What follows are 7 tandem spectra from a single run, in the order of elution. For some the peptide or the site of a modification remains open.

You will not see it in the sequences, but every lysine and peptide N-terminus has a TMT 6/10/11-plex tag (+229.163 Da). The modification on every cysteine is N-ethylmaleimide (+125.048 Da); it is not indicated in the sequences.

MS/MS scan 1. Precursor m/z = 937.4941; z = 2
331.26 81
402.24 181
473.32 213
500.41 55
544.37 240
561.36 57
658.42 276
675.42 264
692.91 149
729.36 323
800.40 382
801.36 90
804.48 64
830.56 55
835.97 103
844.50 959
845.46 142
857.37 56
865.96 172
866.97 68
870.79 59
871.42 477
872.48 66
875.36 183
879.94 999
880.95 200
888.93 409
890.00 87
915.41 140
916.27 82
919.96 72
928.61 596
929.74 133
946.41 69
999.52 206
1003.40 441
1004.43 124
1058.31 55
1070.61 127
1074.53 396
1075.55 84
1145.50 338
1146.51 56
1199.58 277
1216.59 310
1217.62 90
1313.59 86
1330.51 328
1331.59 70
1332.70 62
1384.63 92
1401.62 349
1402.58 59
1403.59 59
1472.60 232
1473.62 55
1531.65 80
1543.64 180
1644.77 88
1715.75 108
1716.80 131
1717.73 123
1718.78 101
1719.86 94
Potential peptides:
  TAAANAAAGAAENAFRAP | 99%
What each peak is: [(331.26, "b1"), (402.24, "b2"), (473.32, "b3"), (544.37, "b4"), (561.36, "y5"), (658.42, "b5"), (675.42, "y6"), (729.36, "b6"), (800.40, "b7"), (801.36, "b7 13C"), (804.48, "y7"), (844.50, "b16++"), (857.37, "y8-H2O"), (871.42, "b8"), (872.48, "b8 13C"), (875.36, "y8"), (879.94, "b17++"), (928.61, "p-H2O++"), (946.41, "y9"), (999.52, "b10"), (1003.40, "y10"), (1004.43, "y10 13C"), (1070.61, "b11"), (1074.53, "y11"), (1075.55, "y11 13C"), (1145.50, "y12"), (1146.51, "y12 13C"), (1199.58, "b12"), (1216.59, "y13"), (1217.62, "y13 13C"), (1313.59, "b13"), (1330.51, "y14"), (1331.59, "y14 13C"), (1384.63, "b14"), (1401.62, "y15"), (1402.58, "y15 13C"), (1472.60, "y16"), (1473.62, "y16 13C"), (1531.65, "b15"), (1543.64, "y17")]

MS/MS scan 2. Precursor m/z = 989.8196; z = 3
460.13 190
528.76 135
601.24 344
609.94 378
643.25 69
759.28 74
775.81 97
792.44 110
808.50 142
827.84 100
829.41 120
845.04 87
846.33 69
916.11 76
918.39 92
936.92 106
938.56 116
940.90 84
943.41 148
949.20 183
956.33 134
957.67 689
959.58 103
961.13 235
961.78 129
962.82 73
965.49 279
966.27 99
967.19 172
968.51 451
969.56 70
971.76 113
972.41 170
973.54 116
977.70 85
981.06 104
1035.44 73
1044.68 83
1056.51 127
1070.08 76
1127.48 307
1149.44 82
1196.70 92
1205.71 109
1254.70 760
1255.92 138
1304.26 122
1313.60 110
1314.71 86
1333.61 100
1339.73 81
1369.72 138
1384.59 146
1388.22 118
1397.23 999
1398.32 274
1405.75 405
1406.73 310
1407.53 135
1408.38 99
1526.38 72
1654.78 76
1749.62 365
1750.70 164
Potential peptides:
  GQCGENLAWASYDQTGKDVADR | 99%
Protein: Golgi-associated plant pathogenesis-related protein 1 (Glipr2, Q9CYL5); Position in protein: 61-82
What each peak is: [(460.13, "y4"), (528.76, "y12+++ or b7++"), (609.94, "y9++"), (643.25, "b3"), (775.81, "y19+++"), (792.44, "y12++"), (827.84, "y13++"), (829.41, "b5"), (943.41, "b6"), (956.33, "y15++"), (972.41, "y7-NH3"), (973.54, "y7-NH3 13C"), (981.06, "b15-H2O++"), (1056.51, "b7"), (1070.08, "y17++"), (1127.48, "b8"), (1254.70, "b18++"), (1304.26, "b19++"), (1313.60, "b9"), (1314.71, "b9 13C"), (1333.61, "y10"), (1339.73, "b20++"), (1384.59, "b10"), (1388.22, "b21-H2O++"), (1397.23, "b21++"), (1654.78, "y13"), (1749.62, "b13"), (1750.70, "b13 13C")]

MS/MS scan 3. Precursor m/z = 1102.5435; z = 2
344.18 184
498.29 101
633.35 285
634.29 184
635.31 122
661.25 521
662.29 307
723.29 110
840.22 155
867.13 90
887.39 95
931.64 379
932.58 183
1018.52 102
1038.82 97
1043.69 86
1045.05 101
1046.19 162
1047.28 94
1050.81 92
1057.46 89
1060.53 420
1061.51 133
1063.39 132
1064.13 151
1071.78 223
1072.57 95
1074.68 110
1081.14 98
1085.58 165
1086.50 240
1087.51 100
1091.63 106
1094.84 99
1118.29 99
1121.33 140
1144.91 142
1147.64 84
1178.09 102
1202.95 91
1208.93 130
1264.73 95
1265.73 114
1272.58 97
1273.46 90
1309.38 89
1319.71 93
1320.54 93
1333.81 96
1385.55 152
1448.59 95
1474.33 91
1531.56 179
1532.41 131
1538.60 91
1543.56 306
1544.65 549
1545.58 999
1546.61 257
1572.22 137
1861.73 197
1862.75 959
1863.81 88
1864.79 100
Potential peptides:
  NPGYPQSEGLLGECMVR | 90%
Protein: Endophilin-A2 (Sh3gl1, Q62419); Position in protein: 83-99
What each peak is: [(344.18, "b1"), (498.29, "b3"), (633.35, "y4 or a4"), (661.25, "b4"), (1085.58, "y9-NH3 or b8-NH3"), (1272.58, "b10"), (1273.46, "b10 13C"), (1385.55, "b11"), (1543.56, "y13")]

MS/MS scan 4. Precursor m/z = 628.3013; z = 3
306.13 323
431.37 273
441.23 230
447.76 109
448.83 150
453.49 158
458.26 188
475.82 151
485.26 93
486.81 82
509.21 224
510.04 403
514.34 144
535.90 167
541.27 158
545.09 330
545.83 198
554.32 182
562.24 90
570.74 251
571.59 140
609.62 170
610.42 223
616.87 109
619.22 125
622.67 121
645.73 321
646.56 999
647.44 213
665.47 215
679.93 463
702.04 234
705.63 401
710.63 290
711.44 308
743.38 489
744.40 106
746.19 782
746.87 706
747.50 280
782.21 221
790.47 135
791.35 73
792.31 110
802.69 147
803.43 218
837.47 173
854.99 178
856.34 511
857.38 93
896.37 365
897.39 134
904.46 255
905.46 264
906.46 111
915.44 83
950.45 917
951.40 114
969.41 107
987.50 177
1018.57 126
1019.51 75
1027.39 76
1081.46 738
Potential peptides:
  LCGDLMNCLHER | 99%
Protein: Protein kinase C and casein kinase substrate in neurons protein 2 (Pacsin2, Q9WVE8); Position in protein: 37-48
What each peak is: [(441.23, "y3"), (448.83, "y6++"), (514.34, "y7++ or y11+++"), (554.32, "y4"), (570.74, "y8++"), (665.47, "b8++"), (743.38, "b4"), (744.40, "b4 13C"), (782.21, "y5"), (790.47, "b10++"), (854.99, "b11++"), (856.34, "b5"), (857.38, "b5 13C"), (896.37, "y6"), (897.39, "y6 13C"), (987.50, "b6"), (1027.39, "y7")]

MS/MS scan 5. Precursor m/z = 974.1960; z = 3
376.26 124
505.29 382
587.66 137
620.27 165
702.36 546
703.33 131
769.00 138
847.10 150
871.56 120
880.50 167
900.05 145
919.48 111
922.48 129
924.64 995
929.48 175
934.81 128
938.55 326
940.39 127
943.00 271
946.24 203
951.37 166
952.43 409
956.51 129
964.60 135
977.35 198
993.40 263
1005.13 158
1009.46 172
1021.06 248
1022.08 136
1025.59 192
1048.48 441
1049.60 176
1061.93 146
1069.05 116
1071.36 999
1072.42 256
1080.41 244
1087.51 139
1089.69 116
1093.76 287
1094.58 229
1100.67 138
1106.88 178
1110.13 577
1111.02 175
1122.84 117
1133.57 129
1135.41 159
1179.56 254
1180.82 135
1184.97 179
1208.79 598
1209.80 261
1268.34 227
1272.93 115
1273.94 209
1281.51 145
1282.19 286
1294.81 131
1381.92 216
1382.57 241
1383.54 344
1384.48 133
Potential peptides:
  EVEDFQPYFKGEIFLDEK | 99%
Protein: Peroxiredoxin-like 2A (Prxl2a, Q9CYH2); Position in protein: 109-126
What each peak is: [(376.26, "y1"), (505.29, "y2"), (620.27, "y3"), (702.36, "b4"), (703.33, "b4 13C"), (769.00, "y9++"), (871.56, "b10++"), (880.50, "y5"), (900.05, "b11++"), (964.60, "b12++"), (977.35, "b6"), (993.40, "y6"), (1021.06, "b13++"), (1110.13, "y14++"), (1179.56, "y8"), (1208.79, "b16++"), (1281.51, "y17++")]

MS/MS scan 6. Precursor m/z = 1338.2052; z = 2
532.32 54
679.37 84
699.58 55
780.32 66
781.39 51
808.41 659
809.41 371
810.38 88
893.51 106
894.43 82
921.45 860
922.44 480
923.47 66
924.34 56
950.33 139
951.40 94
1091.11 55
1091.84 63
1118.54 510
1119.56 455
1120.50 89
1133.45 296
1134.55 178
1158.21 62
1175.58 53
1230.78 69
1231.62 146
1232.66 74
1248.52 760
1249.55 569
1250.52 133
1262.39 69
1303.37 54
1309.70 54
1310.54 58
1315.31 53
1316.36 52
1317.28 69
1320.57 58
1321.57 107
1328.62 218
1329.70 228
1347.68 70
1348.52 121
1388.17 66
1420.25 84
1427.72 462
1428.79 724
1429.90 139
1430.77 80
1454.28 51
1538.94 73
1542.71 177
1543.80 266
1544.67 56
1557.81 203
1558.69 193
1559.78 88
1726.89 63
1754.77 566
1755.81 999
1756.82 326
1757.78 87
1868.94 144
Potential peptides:
  QSSFEIPDDVPLPAGWEMAK | 99%
Protein: Transcriptional coactivator YAP1 (Yap1, P46938); Position in protein: 147-166
What each peak is: [(532.32, "b3"), (679.37, "b4"), (780.32, "a5"), (808.41, "b5"), (809.41, "b5 13C"), (893.51, "y5 or a6"), (921.45, "b6"), (922.44, "b6 13C"), (950.33, "y6"), (951.40, "y6 13C"), (1118.54, "y8"), (1119.56, "y8 13C"), (1133.45, "b8"), (1134.55, "b8 13C"), (1231.62, "y9"), (1232.66, "y9 13C"), (1248.52, "b9"), (1249.55, "b9 13C"), (1310.54, "y10-H2O"), (1328.62, "y10"), (1347.68, "b10"), (1427.72, "y11"), (1542.71, "y12"), (1557.81, "b12"), (1558.69, "b12 13C"), (1754.77, "y14")]

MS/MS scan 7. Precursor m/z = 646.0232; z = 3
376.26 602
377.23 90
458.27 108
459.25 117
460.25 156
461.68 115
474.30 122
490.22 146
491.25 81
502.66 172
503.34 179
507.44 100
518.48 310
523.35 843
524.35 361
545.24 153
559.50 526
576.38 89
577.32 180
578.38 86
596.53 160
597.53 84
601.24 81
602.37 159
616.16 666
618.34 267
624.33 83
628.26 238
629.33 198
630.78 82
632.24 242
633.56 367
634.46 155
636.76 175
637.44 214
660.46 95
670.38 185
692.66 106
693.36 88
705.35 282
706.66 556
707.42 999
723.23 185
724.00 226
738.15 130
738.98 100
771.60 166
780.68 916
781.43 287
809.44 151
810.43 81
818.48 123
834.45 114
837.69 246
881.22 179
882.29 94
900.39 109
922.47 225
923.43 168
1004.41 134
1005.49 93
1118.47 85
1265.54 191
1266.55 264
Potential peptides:
  MEEISLANLDTNK | 70%
  GSLDTMLGLLQSDLSR picked at isotope +1 | 15%
What each peak is for the first candidate: [(376.26, "y1"), (377.23, "y1 13C"), (490.22, "b2 or y2"), (502.66, "y7++ or b7++"), (559.50, "y8++ or b8++"), (601.24, "b3-H2O"), (616.16, "b9++"), (706.66, "y4"), (724.00, "y11++ or b11++"), (780.68, "b12++"), (1004.41, "y7"), (1005.49, "y7 13C")]

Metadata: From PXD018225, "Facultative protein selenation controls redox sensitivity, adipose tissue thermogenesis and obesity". The origin of the sample is Mus musculus. Peptides were produced with trypsin as the protease. Note that the data were acquired on LTQ Orbitrap Velos with CID fragmentation. Low-resolution MS/MS; allow 0.5 m/z on fragment masses.